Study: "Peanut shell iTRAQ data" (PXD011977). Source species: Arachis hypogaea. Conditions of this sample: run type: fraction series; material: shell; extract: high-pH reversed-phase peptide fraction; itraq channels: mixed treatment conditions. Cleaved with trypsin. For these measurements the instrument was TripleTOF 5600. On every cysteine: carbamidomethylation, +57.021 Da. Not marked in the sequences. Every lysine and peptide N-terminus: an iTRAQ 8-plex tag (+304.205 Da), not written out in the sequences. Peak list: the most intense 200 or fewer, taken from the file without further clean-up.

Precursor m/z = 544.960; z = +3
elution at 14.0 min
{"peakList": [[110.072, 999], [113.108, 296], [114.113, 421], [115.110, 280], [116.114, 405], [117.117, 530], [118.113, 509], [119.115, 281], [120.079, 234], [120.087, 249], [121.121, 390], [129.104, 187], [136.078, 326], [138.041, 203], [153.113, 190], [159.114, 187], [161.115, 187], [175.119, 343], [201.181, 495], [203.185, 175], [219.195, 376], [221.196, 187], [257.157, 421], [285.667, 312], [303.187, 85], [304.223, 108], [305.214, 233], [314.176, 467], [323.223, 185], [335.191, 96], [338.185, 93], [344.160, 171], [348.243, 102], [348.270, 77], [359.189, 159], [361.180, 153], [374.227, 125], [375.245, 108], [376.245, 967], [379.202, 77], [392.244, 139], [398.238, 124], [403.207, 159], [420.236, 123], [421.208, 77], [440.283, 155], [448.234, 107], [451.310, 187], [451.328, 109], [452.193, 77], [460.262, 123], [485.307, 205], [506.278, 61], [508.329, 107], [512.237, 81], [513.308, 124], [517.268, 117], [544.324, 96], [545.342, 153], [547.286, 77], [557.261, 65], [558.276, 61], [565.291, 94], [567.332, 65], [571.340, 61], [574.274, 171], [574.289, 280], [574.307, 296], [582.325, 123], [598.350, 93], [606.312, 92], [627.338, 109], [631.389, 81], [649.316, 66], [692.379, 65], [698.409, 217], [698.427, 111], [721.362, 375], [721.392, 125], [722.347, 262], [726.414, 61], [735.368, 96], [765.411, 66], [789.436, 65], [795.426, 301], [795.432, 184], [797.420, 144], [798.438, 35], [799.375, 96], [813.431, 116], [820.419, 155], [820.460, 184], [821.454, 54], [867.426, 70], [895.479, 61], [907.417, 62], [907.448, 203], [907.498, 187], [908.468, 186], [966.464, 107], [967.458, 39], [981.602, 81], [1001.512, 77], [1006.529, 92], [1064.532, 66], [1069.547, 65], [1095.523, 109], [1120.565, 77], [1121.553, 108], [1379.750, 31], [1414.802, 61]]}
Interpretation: AHGGVSVFGGVGER
Est. probability: 99%
Modifications: only the fixed ones; Molecular formula: C64[13C]7H113N22[15N]O21; Theoretical neutral mass: 1631.8687 Da; Backbone bonds with an ion: 11 of 13; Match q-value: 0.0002; Neutral mass: 1631.858 Da; Stretches of unproven order: G10-V11, G12-E13
Peak identities: 110.072 = immonium H, 376.245 = b1, 117.117 = reporter, 118.113 = reporter, 314.176 = b4^2+, 114.113 = reporter, 257.157 = b2^2+, 116.114 = reporter, 121.121 = reporter, 721.362 = y7, 175.119 = y1, 285.667 = b3^2+, 113.108 = reporter, 119.115 = reporter, 115.110 = reporter, 574.289 = y6, 485.307 = a2, 907.448 = y9, 795.432 = b6-H2O, 344.160 = y3-NH3, 820.419 = y8, 361.180 = y3, 513.308 = b2, 517.268 = y5, 813.431 = b6, 627.338 = b4, 1006.529 = y10, 1120.565 = y12, 557.261 = y6-NH3, 726.414 = b5